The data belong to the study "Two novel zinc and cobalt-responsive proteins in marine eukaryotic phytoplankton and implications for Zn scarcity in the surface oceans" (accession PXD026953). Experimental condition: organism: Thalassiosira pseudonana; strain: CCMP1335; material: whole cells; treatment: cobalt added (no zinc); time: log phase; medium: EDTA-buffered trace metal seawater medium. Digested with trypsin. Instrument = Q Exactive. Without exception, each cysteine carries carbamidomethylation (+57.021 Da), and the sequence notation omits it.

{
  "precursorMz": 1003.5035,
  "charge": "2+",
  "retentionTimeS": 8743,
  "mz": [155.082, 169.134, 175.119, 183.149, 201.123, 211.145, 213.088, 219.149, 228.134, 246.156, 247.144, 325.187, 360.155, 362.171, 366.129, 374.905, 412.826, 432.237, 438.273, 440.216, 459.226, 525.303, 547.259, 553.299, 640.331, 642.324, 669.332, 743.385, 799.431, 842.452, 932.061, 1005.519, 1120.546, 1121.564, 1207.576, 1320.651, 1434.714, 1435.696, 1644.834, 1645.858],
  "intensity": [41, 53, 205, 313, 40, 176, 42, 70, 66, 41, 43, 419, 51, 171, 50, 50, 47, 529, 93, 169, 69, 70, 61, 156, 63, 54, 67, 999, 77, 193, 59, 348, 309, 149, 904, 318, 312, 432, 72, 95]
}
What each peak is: y1 = 175.119; PL-CO internal = 183.149; LS internal = 201.123; PL internal = 211.145; DP internal = 213.088; a2 = 219.149; LN internal = 228.134; y2 = 246.156; b2 = 247.144; PLN internal = 325.187; FDP internal = 360.155; b3 = 362.171; SDY internal = 366.129; y3 = 432.237; PLNL internal = 438.273; DPLN internal = 440.216; b4 = 459.226; PLNLS internal = 525.303; y4 = 547.259; PLNLSD internal = 640.331; b6-NH3 = 669.332; y6 = 743.385; b7 = 799.431; y7 = 842.452; y8 = 1005.519; y9 = 1120.546; y10 = 1207.576; y11 = 1320.651; y12 = 1434.714; y14 = 1644.834
Peptide call: VFDPLNLSDYVPVDWAR (secure)
PTMs: none
Error: -1.0 ppm
Explained intensity: 85%
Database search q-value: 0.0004
Protein: Uncharacterized protein (THAPSDRAFT_23808, B8C770)
Residues: 47-63
Neutral mass: 2004.992 Da